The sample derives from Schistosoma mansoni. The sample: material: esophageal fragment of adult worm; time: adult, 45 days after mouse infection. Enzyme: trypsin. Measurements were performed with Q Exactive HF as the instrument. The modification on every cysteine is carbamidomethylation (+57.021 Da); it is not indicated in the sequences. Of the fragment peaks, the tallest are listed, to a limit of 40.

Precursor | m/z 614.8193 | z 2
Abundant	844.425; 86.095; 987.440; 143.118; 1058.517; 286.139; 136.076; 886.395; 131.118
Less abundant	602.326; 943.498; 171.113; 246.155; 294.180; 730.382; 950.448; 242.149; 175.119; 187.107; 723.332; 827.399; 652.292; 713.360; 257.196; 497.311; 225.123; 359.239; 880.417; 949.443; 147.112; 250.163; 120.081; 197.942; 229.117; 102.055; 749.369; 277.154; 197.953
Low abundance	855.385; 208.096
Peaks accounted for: 175.119 (y1), 246.155 (y2), 359.239 (y3), 602.326 (y5), 730.382 (y6), 844.425 (y7), 943.498 (y8), 1058.517 (y9), 171.113 (b2), 286.139 (b3), 713.360 (y6-NH3), 827.399 (y7-NH3), 143.118 (a2), 229.117 (internal-LD), 86.095 (imm(L/I)), 102.055 (imm(E))
Best hit: GLDVNQNEIAR
Posterior probability: 99%
PTMs: none; Monoisotopic mass: 1227.6208 Da; Mass error: +2.7 ppm; Bonds covered: 8 of 10; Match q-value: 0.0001; Organism: Schistosoma mansoni; Neutral mass: 1227.624 Da; Residues whose order the peaks leave open: G1-L2, N7-E8
Likely co-fragmented peptide: LQTYANEDFK (2+, m/z 614.79): 147.112 (y1), 242.149 (b2), 294.180 (y2), 652.292 (y5), 723.332 (y6), 886.395 (y7), 987.440 (y8)